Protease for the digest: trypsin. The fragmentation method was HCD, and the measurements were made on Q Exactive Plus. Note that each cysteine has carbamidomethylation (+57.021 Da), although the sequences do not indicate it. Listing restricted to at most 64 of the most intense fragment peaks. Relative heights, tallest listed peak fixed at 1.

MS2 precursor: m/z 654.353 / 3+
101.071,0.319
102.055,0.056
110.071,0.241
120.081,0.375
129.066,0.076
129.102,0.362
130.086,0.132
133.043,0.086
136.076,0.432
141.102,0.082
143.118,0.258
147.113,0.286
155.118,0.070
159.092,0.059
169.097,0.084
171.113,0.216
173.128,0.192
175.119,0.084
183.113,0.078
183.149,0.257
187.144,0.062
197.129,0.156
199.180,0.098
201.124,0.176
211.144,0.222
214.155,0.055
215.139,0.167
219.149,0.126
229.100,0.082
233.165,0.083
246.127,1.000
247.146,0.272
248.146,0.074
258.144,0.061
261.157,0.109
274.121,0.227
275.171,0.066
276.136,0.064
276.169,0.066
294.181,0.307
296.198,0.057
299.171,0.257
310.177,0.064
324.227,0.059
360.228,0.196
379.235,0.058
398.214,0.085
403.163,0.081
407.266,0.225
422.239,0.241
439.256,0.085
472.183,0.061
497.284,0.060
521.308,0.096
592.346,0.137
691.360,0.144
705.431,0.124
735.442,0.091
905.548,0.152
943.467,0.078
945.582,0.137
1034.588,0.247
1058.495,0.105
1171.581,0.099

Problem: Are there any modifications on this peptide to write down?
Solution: Nope.

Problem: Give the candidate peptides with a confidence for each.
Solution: GLQLPAPLLDSMVEVHNK [probable]

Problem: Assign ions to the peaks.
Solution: 147.113 (y1), 261.157 (y2), 398.214 (y3), 497.284 (y4), 943.467 (y8), 1058.495 (y9), 1171.581 (y10), 691.360 (y12++), 171.113 (b2), 299.171 (b3), 129.102 (y1-H2O), 130.086 (y1-NH3), 143.118 (a2), 324.227 (internal PLL), 379.235 (internal LPAP), 439.256 (internal PLLD), 101.071 (immonium Q), 102.055 (immonium E), 110.071 (immonium H)

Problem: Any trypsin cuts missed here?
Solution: It has none.

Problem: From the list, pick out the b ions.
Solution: b2 and b3.

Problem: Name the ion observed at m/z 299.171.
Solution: The m/z 299.171 peak is b3, meaning the first 3 residues (GLQ), charge 1+.

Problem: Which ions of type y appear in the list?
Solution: y1, y2, y3, y4, y8, y9, y10 and y12.